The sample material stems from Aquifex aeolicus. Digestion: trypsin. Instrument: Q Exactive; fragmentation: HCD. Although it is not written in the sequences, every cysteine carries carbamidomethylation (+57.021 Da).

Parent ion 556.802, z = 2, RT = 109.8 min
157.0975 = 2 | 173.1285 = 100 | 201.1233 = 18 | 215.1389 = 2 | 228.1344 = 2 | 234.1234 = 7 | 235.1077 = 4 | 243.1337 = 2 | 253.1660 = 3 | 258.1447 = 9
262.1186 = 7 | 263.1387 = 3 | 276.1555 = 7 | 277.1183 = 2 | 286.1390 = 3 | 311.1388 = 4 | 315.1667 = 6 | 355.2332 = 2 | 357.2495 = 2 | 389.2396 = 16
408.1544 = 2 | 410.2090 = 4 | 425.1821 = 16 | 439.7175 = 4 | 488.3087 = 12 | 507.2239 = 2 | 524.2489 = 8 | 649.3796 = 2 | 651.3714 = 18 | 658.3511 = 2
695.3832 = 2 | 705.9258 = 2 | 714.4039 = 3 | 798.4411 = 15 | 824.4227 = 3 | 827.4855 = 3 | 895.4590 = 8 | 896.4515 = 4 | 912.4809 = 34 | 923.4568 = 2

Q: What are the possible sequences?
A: SLNFYVLEK, confident

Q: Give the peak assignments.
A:
276.1555 → y2
389.2396 → y3
488.3087 → y4
651.3714 → y5
798.4411 → y6
912.4809 → y7
201.1233 → b2
315.1667 → b3
258.1447 → y2-H2O
895.4590 → y7-NH3
173.1285 → a2
215.1389 → LE-CO internal
228.1344 → LN internal
234.1234 → NF-CO internal
243.1337 → LE internal
262.1186 → NF internal
263.1387 → YV internal
311.1388 → FY internal
410.2090 → FYV internal
425.1821 → NFY internal
524.2489 → NFYV internal

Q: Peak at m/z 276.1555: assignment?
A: The peak at m/z 276.1555 is the ion y2, which here means the last 2 residues (EK), charge 1+.

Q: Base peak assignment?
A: Peak m/z 173.1285 -> a2: the first 2 residues (SL), charge 1+, minus CO.

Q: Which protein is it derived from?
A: Methyltransferase regulatory domain-containing protein (aq_1085, O67177), residues 42 to 50.